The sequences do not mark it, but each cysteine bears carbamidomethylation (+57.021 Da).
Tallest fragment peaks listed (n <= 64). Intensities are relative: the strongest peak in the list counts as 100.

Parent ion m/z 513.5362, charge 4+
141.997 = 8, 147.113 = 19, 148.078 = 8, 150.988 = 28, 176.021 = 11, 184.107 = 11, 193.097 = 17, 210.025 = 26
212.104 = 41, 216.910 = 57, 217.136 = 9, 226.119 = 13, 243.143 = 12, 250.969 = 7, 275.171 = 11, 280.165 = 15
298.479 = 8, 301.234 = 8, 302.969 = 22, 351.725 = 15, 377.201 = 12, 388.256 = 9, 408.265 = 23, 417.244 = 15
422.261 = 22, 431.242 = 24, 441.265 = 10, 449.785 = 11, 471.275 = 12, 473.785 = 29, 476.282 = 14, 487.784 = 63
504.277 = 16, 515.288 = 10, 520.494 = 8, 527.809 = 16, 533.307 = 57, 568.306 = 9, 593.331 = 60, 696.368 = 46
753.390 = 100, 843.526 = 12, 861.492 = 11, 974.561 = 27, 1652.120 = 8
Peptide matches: {"RFKGQILMPNIGYGSNKK": "probable, 90%"}
Molecular formula: C92H151N27O24S | Calculated monoisotopic mass: 2050.1146 Da | Mass error: +0.5 ppm | Matched intensity: 51% | Bond coverage: 8 of 17 | Species: Homo sapiens | Order not fixed by the main ion series: R1-L7, P9-N10, S15-K17
Fragment assignments: 147.113 (y1), 184.107 (internal-PN-CO), 212.104 (internal-PN), 243.143 (internal-NK), 377.201 (y7++), 422.261 (b7++), 476.282 (y4), 487.784 (b8++), 533.307 (y5), 593.331 (b10++), 696.368 (y6), 753.390 (y7), 843.526 (b7), 974.561 (b8)

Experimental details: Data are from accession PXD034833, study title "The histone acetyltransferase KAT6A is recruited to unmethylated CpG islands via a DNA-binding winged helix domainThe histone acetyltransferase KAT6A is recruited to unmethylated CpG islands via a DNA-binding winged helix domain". Sample species: Homo sapiens. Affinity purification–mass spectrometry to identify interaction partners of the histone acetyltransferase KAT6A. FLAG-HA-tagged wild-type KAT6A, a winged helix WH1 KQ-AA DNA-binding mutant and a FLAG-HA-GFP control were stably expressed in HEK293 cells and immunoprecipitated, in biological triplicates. The sample: strain: HEK293; material: cells; extract: FLAG immunoprecipitation. Proteins were proteolysed with trypsin. The spectra come from Q Exactive HF, and fragmentation was by HCD.